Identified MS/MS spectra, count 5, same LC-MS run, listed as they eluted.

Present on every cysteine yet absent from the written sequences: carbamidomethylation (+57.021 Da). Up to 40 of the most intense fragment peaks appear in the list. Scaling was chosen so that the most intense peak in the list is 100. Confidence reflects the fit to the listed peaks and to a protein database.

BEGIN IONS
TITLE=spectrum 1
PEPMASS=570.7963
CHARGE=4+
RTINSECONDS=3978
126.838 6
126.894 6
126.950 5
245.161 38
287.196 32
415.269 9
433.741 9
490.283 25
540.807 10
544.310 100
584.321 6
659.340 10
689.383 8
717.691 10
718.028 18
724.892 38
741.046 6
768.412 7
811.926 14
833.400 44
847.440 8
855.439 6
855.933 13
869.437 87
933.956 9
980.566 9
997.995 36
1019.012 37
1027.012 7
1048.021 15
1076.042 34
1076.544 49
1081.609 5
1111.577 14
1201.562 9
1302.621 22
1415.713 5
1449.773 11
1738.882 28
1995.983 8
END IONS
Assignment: LGGAVEDSSSPPSTLNLSGAHRK - high
Formula: C95H158N30O35; Calculated monoisotopic mass: 2279.1506 Da; Bonds covered: 12 of 22; Species: Mus musculus
Explained peaks:
287.196	z(2)+
433.741	z(8)++
490.283	z(9)++
540.807	z(10)++
584.321	z(11)++
724.892	z(14)++
768.412	z(15)++
811.926	z(16)++
869.437	z(17)++
933.956	z(18)++
1019.012	z(20)++
245.161	c(3)+
415.269	c(5)+
544.310	c(6)+
659.340	c(7)+
833.400	c(9)+
1201.562	c(13)+
1302.621	c(14)+
1415.713	c(15)+
997.995	c(21)++
1076.042	c(22)++
717.691	c(22)+++
980.566	z(9)+H+
1081.609	z(10)+H+
1738.882	z(17)+H+
718.028	c(22)+++ 13C
1076.544	c(22)++ 13C

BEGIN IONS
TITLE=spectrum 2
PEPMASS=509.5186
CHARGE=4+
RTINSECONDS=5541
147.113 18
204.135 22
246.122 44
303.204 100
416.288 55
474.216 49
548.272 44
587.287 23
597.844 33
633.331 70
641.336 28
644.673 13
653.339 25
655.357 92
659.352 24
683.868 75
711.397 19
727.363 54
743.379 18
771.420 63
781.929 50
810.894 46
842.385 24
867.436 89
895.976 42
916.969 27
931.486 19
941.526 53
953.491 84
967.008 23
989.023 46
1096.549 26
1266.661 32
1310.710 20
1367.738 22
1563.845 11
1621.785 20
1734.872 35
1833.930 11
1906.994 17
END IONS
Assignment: SVVLMSHLGRPDGVPMPDK - high
Formula: C88H147N25O26S2; Calculated monoisotopic mass: 2034.0391 Da; Bonds covered: 12 of 18; Species: Mus musculus
Explained peaks:
147.113	y(1)+
587.287	y(5)+
743.379	y(7)+
246.122	z(2)+
474.216	z(4)+
727.363	z(7)+
842.385	z(8)+
548.272	z(10)++
633.331	z(12)++
810.894	z(15)++
867.436	z(16)++
916.969	z(17)++
644.673	z(18)+++
204.135	c(2)+
303.204	c(3)+
416.288	c(4)+
771.420	c(7)+
941.526	c(9)+
597.844	c(11)++
655.357	c(12)++
683.868	c(13)++
781.929	c(15)++
895.976	c(17)++
953.491	c(18)++
1096.549	z(10)+H+
1266.661	z(12)+H+
1621.785	z(15)+H+
1734.872	z(16)+H+
1833.930	z(17)+H+

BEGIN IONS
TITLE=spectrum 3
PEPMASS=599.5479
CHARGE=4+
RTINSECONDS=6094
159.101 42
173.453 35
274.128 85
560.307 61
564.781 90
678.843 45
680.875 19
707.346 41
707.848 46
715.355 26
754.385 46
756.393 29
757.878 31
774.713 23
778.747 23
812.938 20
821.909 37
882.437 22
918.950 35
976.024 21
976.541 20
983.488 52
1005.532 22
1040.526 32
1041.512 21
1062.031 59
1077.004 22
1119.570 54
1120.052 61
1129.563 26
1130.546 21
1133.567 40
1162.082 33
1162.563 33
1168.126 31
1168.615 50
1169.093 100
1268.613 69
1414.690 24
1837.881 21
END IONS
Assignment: GGLDVTHGQTGVESVYTTFRDR - fairly high
Formula: C102H159N31O36; Calculated monoisotopic mass: 2394.1564 Da; Bonds covered: 10 of 21; Species: Mus musculus
Explained peaks:
159.101	z(1)+
274.128	z(2)+
1041.512	z(8)+
564.781	z(9)++
678.843	z(11)++
707.346	z(12)++
757.878	z(13)++
821.909	z(14)++
918.950	z(16)++
774.713	z(21)+++
560.307	c(6)+
754.385	c(8)+
882.437	c(9)+
983.488	c(10)+
1040.526	c(11)+
1268.613	c(13)+
1062.031	c(20)++
1129.563	z(9)+H+
1414.690	z(12)+H+
1837.881	z(16)+H+
707.848	z(12)++ 13C

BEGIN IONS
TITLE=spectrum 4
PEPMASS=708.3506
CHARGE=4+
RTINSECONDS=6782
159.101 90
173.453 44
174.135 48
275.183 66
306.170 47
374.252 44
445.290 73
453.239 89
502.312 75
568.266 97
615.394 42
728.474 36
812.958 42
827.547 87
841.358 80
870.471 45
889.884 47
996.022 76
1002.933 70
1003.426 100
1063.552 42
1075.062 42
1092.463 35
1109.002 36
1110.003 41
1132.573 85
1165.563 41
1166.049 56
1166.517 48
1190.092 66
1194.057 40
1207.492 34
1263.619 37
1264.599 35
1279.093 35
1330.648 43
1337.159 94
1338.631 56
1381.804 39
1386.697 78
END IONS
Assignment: RTVAGIIVEPIQSEGGDNHASDDFFR - high
Formula: C122H188N36O42; Calculated monoisotopic mass: 2829.3682 Da; Bonds covered: 17 of 25; Species: Mus musculus
Explained peaks:
159.101	z(1)+
306.170	z(2)+
453.239	z(3)+
568.266	z(4)+
841.358	z(7)+
1092.463	z(9)+
1207.492	z(10)+
889.884	z(16)++
1002.933	z(18)++
1109.002	z(20)++
1194.057	z(22)++
174.135	c(1)+
275.183	c(2)+
374.252	c(3)+
445.290	c(4)+
502.312	c(5)+
615.394	c(6)+
728.474	c(7)+
827.547	c(8)+
812.958	c(16)++
870.471	c(17)++
996.022	c(19)++
1075.062	c(21)++
1132.573	c(22)++
1190.092	c(23)++
1263.619	c(24)++
1337.159	c(25)++

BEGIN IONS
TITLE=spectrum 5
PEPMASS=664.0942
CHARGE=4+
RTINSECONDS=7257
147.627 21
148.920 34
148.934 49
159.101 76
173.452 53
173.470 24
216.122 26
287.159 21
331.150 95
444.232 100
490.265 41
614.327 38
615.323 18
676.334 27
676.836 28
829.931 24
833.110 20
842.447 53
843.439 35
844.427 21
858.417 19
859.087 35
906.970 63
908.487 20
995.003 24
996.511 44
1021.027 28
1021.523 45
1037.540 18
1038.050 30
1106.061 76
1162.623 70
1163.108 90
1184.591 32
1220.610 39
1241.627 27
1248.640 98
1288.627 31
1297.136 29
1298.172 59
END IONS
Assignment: ASLNPNDLGPLPPGWEERIHLDGR - fairly high
Formula: C117H181N35O36; Calculated monoisotopic mass: 2652.3408 Da; Bonds covered: 10 of 23; Species: Mus musculus
Explained peaks:
159.101	z(1)+
216.122	z(2)+
331.150	z(3)+
444.232	z(4)+
490.265	z(8)++
676.334	z(11)++
829.931	z(14)++
906.970	z(16)++
1021.027	z(18)++
614.327	c(6)+
842.447	c(8)+
996.511	c(10)+
1037.540	c(19)++
1106.061	c(20)++
1162.623	c(21)++
1248.640	c(23)++
676.836	z(11)++ 13C
1021.523	z(18)++ 13C
1038.050	c(19)++ 13C

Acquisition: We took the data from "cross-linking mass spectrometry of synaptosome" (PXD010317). Derived from Mus musculus. Conditions of this sample: run type: fraction series; strain: C57BL/6; material: cerebellum; extract: synaptosome fraction; treatment: DSSO cross-linking; fraction: SCX fraction 18. Proteins were digested with trypsin. Note that the data were acquired on LTQ Orbitrap Elite with ETD fragmentation.